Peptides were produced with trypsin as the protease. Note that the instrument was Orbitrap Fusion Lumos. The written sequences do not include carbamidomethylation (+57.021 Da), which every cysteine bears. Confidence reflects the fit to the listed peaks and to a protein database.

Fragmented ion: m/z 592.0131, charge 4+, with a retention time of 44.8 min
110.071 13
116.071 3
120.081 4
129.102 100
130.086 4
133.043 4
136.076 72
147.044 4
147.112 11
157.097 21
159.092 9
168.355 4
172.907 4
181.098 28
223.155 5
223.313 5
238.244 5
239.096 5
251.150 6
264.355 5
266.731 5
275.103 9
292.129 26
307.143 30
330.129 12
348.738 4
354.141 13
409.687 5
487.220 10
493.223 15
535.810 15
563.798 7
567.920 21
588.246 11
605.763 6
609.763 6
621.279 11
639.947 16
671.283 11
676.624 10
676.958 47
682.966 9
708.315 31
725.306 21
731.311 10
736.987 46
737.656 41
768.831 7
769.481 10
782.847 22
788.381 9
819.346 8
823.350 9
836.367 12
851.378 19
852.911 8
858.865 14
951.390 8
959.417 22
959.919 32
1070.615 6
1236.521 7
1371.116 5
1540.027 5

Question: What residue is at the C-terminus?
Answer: Lysine, K.

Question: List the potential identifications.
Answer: GVYQSEHLFESDHQSGAWCK (secure)

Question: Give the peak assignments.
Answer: a_2 = 129.102 | Imm-Y = 136.076 | y_18³⁺ = 736.987 | y_16²⁺ 13C = 959.919 | y_6 = 708.315 | y_2 = 307.143 | internal YQ = 292.129 | y_16²⁺ = 959.417 | y_13²⁺ = 782.847 | y_14³⁺ = 567.920 | b_2 = 157.097 | y_14²⁺ = 851.378 | y_16³⁺ = 639.947 | y_3 = 493.223 | internal SEH = 354.141 | Imm-H = 110.071 | y_7 = 836.367 | y_1 = 147.112 | y_5 = 621.279 | y_10²⁺ = 588.246 | y_8²⁺ = 487.220 | Imm-W = 159.092 | y_7-NH3 = 819.346 | internal HL = 251.150 | y_7-H2O²⁺ = 409.687 | internal HL-CO = 223.155 | Imm-C(cam) = 133.043 | y_1-NH3 = 130.086 | Imm-F = 120.081

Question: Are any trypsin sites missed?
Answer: None present.

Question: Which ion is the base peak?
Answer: The ion observed at m/z 129.102 is a_2. It represents the first 2 residues (GV), charge 1+, minus CO.